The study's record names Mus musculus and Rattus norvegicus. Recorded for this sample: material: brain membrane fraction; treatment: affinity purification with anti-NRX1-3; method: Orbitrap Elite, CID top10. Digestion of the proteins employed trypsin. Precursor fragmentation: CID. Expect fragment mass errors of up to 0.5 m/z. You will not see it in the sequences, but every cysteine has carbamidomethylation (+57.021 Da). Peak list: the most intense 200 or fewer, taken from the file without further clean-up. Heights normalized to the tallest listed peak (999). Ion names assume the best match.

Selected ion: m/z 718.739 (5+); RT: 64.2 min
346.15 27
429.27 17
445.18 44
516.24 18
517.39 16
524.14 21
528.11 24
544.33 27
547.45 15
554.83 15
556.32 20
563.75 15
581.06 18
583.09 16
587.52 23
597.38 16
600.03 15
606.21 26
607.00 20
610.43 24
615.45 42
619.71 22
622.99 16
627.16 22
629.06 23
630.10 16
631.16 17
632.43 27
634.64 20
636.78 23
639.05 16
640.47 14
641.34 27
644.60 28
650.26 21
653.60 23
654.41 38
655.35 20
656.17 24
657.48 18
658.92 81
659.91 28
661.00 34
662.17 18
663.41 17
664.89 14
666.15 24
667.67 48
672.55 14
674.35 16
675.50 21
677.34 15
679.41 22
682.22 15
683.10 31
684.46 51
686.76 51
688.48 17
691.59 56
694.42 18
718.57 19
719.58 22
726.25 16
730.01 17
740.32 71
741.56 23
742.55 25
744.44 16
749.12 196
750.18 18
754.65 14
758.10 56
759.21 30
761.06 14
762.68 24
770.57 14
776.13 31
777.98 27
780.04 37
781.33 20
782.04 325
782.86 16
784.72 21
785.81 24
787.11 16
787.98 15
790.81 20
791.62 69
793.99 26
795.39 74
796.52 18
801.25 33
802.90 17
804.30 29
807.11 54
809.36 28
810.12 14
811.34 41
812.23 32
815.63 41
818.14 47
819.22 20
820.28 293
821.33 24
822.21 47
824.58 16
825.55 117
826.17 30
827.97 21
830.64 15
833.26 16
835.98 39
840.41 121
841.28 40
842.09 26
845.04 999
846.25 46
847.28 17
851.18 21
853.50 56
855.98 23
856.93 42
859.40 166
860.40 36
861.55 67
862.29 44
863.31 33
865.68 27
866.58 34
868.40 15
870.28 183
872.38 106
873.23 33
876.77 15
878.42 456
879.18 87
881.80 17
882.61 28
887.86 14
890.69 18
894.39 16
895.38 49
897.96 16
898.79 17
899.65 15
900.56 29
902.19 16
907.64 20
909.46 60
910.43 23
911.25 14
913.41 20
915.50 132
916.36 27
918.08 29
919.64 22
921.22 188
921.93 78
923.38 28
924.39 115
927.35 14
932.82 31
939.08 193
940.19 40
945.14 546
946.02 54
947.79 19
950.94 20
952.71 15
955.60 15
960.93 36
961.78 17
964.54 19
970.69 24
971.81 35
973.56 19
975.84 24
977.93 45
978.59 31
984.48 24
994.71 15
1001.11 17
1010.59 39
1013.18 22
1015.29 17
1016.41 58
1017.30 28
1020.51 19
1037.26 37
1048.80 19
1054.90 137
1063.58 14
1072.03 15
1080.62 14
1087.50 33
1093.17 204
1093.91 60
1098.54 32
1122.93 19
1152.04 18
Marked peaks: {"524.14": "y4+", "795.39": "y7+", "924.39": "y8+", "782.04": "y20+++", "825.55": "y21+++", "859.40": "y22+++", "878.42": "y23+++", "921.22": "y24+++", "945.14": "y25+++", "1054.90": "y28+++", "1093.17": "y29+++", "870.28": "b17-H2O++ or b17-NH3++", "939.08": "y25-H2O+++ or y25-NH3+++", "796.52": "y7+ isotope"}
Best hit: LTVDDDVAEGTMVGDHTRLEFHNIETGIM[+15.9949]TEK
Certainty: highly likely, 95%
Molecular formula: C151H241N41O56S2; Matched intensity: 29%; Backbone bonds with an ion: 11 of 31; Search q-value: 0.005; Residues whose order the peaks leave open: L1-V3, D5-V7, V13-I24, T26-I28, M29-K32